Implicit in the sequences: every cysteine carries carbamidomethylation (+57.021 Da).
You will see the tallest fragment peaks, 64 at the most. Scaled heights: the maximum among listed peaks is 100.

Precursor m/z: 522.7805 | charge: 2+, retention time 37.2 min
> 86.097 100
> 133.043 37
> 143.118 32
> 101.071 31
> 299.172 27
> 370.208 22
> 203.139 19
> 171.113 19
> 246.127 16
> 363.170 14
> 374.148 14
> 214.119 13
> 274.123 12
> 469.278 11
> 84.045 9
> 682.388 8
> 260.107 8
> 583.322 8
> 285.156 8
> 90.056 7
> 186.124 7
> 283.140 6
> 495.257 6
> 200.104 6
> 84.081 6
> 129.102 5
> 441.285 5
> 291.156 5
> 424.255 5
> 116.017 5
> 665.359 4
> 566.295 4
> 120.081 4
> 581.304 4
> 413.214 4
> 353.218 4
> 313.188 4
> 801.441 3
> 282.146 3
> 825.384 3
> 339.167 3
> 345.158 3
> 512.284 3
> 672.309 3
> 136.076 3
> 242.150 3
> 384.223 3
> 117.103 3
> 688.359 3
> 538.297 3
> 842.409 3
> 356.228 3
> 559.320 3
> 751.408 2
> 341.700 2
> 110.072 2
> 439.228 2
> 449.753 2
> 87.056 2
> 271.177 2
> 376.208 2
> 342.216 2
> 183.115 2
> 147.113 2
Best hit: GLQAVNVCLA [0.99]
Chemical formula: C44H77N13O14S | Calculated monoisotopic mass: 1043.5434 Da | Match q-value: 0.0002 | Taxon: Anaerostipes caccae | Order not fixed by the main ion series: G1-L2
Assigned peaks: Q-NH3 immonium 84.05, L/I immonium 86.10, N immonium 87.06, y1 90.06, Q immonium 101.07, C(cam) immonium 133.04, a2 143.12, b2 171.11, int. VN-CO 186.12, int. QA 200.10, y2 203.14, int. VN 214.12, int. LQ 242.15, int. CL-CO 246.13, int. VC 260.11, a3 271.18, int. CL 274.12, b3-NH3 282.15, int. AVN 285.16, b3 299.17, int. LQA 313.19, a4 342.22, y3-H2O 345.16, y3 363.17, b4 370.21, int. NVC 374.15, int. AVNV 384.22, int. QAVN 413.21, a5 441.29, b5 469.28, b6-NH3 566.30, b6 583.32, b7-NH3 665.36, b7 682.39

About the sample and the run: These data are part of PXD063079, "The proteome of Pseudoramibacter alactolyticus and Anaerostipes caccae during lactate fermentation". Organisms in this study: Anaerostipes caccae and Pseudoramibacter alactolyticus. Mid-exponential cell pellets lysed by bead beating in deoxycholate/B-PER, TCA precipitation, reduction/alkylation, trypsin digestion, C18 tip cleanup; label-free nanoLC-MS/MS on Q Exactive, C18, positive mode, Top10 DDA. Conditions of this sample: material: cells; time: mid-exponential phase. Proteins were subjected to digestion with trypsin. MS2 spectra: HCD, acquired on Q Exactive.